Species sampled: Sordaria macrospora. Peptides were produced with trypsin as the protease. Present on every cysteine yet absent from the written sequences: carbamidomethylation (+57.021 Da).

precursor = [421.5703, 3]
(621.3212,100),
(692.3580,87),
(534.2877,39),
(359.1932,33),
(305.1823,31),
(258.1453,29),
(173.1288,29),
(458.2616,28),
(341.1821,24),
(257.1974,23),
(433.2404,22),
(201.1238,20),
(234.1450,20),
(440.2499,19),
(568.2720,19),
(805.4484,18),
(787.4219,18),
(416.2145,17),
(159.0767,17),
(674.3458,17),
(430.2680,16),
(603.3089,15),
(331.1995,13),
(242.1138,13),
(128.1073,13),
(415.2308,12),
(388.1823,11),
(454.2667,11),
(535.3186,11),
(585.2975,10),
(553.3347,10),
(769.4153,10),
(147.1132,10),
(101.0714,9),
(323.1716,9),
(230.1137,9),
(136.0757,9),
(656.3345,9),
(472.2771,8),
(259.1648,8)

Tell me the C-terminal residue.
Lysine (K).

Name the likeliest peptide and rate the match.
- VTTGVLASTQASK, secure

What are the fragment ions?
- 101.0714: imm. Q
- 147.1132: y1+
- 159.0767: internal TG
- 173.1288: a2+
- 201.1238: b2+
- 230.1137: internal TQ
- 234.1450: y2+
- 258.1453: internal TGV
- 305.1823: y3+
- 331.1995: a4+
- 341.1821: b4-H2O+
- 359.1932: b4+
- 388.1823: internal ASTQ
- 415.2308: y4-H2O+
- 416.2145: y4-NH3+
- 430.2680: a5+
- 433.2404: y4+
- 440.2499: b5-H2O+
- 458.2616: b5+
- 534.2877: y5+
- 553.3347: b6-H2O+
- 603.3089: y6-H2O+
- 621.3212: y6+
- 674.3458: y7-H2O+
- 692.3580: y7+
- 805.4484: y8+

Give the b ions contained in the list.
b2, b4 and b5.

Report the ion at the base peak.
m/z 621.3212 corresponds to y6+, i.e. the last 6 residues (STQASK), charge 1+.

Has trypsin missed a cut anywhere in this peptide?
None.